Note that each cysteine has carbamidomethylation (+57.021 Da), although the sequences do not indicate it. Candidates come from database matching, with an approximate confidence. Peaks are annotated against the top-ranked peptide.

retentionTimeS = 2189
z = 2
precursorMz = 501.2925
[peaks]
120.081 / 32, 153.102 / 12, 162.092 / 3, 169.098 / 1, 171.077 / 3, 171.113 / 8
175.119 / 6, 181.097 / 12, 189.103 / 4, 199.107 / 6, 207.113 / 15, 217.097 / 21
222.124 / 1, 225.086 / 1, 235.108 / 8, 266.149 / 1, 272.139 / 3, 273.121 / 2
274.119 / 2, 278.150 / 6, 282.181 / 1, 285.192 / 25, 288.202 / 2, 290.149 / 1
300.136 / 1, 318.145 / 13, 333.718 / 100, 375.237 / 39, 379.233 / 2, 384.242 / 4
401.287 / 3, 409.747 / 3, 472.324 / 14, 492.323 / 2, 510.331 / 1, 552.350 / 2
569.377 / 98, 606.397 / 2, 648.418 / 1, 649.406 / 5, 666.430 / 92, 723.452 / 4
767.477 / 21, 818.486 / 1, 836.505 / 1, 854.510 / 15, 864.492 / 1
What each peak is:
333.718,y6++
569.377,y5
666.430,y6
375.237,y7-H2O++
120.081,imm. F
285.192,y5++
767.477,y7
217.097,b2-H2O
854.510,y8
207.113,a2
472.324,y4
318.145,b3-H2O
181.097,int TP-H2O
171.113,int TP-CO
235.108,b2
199.107,int TP
175.119,y1
649.406,y6-NH3
384.242,y7++
401.287,y3
288.202,y2
379.233,int PPAI
552.350,y5-NH3
836.505,y8-H2O
282.181,int PAI
169.098,int PA
266.149,int PPA
Peptide matches:
1. FSTPPAILR (99%)
Mods: none | Matched intensity: 91% | Neutral mass: 1000.570 Da

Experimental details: Sample conditions: run type: standard. Fragmented using HCD. The peptides are synthetic standards.